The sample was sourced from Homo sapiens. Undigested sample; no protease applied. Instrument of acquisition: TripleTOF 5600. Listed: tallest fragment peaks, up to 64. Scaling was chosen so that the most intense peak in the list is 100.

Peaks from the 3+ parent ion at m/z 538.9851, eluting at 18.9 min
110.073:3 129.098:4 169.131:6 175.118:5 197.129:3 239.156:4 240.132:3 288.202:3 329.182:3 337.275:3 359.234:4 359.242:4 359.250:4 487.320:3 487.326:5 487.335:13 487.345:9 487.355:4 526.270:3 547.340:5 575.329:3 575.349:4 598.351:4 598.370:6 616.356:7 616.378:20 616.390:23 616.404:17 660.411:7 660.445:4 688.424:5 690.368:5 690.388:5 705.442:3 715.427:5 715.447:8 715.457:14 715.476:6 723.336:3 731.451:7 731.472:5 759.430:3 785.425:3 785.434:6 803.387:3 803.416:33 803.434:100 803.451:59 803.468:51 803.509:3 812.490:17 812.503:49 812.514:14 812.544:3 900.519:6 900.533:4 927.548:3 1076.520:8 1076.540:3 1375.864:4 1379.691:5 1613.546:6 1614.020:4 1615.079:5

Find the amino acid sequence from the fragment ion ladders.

Taking the precursor at m/z 538.9851 with its charge of 3+, we get a neutral mass of 1613.933 Da.

The y-ion series, read from the C-terminus, with a start of 19.018 (water plus a proton):
y1 175.118: +156.100 = R
y2 288.202: +113.084 = L/I
y3 359.242: +71.040 = A
y4 487.335: +128.093 = K
y5 616.378: +129.043 = E
y6 715.447: +99.069 = V
y7 812.503: +97.056 = P
y8 927.548: +115.045 = D
What remains between the final y ion and the whole peptide (MH+)? 687.39 = unidentified residues

b series, read from the N-terminus, beginning at a proton (1.007):
b ion 575.329: +574.322 = unidentified residues
b ion 688.424: +113.095 = L/I
b ion 803.434: +115.010 = D

Result: [574.322 Da]LDPVEKALR, incomplete where a mass is shown. L is written for L/I.

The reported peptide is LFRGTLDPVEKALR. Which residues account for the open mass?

574.322 = LFRGT (calculated 574.323)
Calculated mass 1613.925 Da; observed 1613.933 Da.

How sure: 99%
Peak labels: y1 175.118, y2 288.202, y3 359.242, y4 487.335, y5 616.378, y6 715.447, y7 812.503, y8 927.548, b5 575.329, b6 688.424, b7 803.434, b8 900.519, y5-H2O 598.370, b7-H2O 785.434, a5 547.340, a6 660.411, internal EKA 329.182